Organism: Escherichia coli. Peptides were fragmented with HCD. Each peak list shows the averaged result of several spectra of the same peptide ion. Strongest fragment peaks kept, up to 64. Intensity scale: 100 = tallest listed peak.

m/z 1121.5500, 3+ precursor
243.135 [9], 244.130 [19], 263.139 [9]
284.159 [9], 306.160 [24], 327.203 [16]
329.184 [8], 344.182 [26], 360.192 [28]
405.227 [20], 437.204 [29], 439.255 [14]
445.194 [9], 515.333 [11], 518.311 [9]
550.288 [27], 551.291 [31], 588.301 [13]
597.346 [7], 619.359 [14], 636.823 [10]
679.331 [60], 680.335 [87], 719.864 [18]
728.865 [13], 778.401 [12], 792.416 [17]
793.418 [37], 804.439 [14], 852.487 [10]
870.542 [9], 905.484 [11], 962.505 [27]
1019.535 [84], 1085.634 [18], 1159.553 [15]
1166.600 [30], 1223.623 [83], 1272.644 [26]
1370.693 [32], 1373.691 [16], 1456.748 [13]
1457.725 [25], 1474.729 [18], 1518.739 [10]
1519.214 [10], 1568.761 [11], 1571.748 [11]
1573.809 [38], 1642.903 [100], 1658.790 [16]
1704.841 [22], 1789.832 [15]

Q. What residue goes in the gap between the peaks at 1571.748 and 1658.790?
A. Between the peaks lies a gap of 87.042, matching serine (S), for which the residue mass is 87.032.

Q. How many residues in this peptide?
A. The peptide is 31 residues long.

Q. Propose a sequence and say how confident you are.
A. NIVTETTDRELTTVMSNSFGFGGTNATLVMR (0.99)

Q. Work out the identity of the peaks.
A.
243.14  int EL
306.16  y2
327.20  b3
344.18  int ELT
405.23  y3
518.31  y4
619.36  y5
636.82  b11++
728.87  b13-H2O++
778.40  b14-H2O++
804.44  y7
905.48  y8
962.51  y9
1019.54  y10
1159.55  b10
1166.60  y11
1223.62  y12
1272.64  b11
1370.69  y13
1373.69  b12
1456.75  b13-H2O
1457.73  y14
1474.73  b13
1518.74  y28++
1571.75  y15
1573.81  b14
1658.79  y16
1704.84  b15
1789.83  y17

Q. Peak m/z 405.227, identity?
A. The ion y3 accounts for m/z 405.227: the last 3 residues (VMR), charge 1+.